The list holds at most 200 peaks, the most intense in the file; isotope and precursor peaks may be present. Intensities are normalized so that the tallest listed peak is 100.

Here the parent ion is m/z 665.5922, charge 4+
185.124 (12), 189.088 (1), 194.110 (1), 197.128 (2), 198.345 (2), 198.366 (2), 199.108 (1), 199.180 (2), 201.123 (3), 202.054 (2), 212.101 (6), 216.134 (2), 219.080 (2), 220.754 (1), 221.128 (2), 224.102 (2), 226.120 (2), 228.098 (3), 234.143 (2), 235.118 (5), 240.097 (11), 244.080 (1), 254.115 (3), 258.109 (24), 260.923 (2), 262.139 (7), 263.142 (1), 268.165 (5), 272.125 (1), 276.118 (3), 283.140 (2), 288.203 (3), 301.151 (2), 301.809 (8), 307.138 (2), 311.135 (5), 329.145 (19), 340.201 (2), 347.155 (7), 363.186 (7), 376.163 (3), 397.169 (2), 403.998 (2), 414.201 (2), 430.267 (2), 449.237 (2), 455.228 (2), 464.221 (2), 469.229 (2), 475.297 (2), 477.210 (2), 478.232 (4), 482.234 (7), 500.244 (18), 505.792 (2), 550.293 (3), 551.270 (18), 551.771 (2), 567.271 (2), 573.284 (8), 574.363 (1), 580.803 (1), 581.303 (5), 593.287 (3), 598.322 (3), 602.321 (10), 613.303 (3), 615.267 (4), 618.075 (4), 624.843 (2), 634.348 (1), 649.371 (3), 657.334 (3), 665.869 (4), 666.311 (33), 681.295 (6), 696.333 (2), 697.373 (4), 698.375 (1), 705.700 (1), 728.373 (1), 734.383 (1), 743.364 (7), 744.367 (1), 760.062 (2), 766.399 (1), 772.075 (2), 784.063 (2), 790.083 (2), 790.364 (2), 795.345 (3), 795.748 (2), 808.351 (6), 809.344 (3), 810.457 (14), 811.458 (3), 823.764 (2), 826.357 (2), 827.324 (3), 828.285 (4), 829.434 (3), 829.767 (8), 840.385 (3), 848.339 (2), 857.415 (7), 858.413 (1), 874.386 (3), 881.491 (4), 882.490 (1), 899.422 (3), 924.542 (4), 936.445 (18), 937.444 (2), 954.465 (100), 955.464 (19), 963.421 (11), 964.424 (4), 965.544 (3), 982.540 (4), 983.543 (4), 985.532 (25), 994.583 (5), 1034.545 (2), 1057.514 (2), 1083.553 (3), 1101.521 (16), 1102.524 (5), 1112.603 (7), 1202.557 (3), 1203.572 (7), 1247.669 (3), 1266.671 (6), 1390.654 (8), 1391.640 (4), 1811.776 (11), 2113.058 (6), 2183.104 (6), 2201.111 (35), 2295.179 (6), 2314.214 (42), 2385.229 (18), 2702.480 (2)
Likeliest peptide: SSTALSARPWVLSTTFPNKDHTDK (0.99)
Modified residues: none | Theoretical neutral mass: 2658.3402 Da | Precursor mass error: -0.2 ppm | Explained intensity: 41% | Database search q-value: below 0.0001 | Stretches of unproven order: S1-T3, L5-S6, A7-L12, S13-T14, D23-K24
Peaks accounted for: y8 954.465; b3-H2O 258.109; y8 13C 955.464; b4-H2O 329.145; y4 500.244; y9++ 551.270; y8-H2O 936.445; y9 1101.521; y12 1390.654; y7 857.415; y4-H2O 482.234; y3 363.186; y6 743.364; y2 262.139; b4 347.155; int PN 212.101; y18 2113.058; y19-NH3 2183.104; y20-H2O 2295.179; y9 13C 1102.524; y5 615.267; b3 276.118; y10-NH3++ 593.287; y10 1202.557; y7-NH3 840.385; int LS 201.123; y9++ 13C 551.771; y8-H2O 13C 937.444; y8-NH3++ 469.229; y12+++ 464.221; int ST 189.088; y7 13C 858.413; y2 13C 263.142; b21+++ 766.399; y6 13C 744.367

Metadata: The sample was sourced from Sordaria macrospora. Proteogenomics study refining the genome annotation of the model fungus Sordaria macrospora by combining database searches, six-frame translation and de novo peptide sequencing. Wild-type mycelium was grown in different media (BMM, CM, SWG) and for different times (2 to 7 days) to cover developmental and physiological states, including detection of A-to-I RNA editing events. Conditions of this sample: strain: R19027 (wild type); genotype: wild type; genome: PRJNA391581; material: mycelium; time: 7 days; medium: BMM liquid medium; method: trypsin digestion, pH 8. Peptides were produced with trypsin as the protease.